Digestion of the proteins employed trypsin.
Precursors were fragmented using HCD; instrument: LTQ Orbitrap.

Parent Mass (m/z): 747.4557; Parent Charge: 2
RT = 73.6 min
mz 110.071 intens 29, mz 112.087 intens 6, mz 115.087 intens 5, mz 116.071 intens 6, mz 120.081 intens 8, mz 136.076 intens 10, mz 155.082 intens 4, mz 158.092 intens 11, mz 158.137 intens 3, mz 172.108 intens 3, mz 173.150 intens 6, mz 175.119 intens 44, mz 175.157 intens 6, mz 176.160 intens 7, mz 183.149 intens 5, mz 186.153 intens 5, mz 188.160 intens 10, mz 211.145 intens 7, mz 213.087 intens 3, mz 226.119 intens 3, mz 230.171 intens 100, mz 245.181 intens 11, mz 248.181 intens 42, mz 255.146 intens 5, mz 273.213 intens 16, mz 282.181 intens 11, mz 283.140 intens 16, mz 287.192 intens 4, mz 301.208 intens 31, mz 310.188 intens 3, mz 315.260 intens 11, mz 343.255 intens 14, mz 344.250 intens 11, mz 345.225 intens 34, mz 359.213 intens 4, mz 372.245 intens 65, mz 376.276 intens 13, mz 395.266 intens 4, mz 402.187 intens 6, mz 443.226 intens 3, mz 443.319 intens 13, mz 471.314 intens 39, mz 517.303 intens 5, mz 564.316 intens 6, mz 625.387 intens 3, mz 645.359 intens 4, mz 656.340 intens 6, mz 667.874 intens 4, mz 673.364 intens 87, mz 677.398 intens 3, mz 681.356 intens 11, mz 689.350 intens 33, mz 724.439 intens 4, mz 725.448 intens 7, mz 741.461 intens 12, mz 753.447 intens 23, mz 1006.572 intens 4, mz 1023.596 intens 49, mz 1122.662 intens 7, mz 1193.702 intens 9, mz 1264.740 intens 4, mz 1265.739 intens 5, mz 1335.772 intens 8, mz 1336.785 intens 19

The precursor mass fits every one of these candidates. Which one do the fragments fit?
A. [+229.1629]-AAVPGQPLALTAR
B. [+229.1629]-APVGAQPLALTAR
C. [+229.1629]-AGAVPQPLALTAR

A ([+229.1629]-AAVPGQPLALTAR). Count of matched b and y ions: 10 for A, 6 for B and 6 for C.

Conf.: confident, 99%
Annotation:
y1 175.119
y7 741.461
y10 1023.596
y11 1122.662
y12 1193.702
b1 301.208
b2 372.245
b3 471.314
b5 625.387
b6 753.447
y1-NH3 158.092
y7-NH3 724.439
y10-NH3 1006.572
a1 273.213
a2 344.250
a3 443.319
a6 725.448
int. PLA 282.181
int. PGQ 283.140
int. PLAL 395.266
int. PGQPLA 564.316
imm. R-NH3 112.087
whole tag 230.171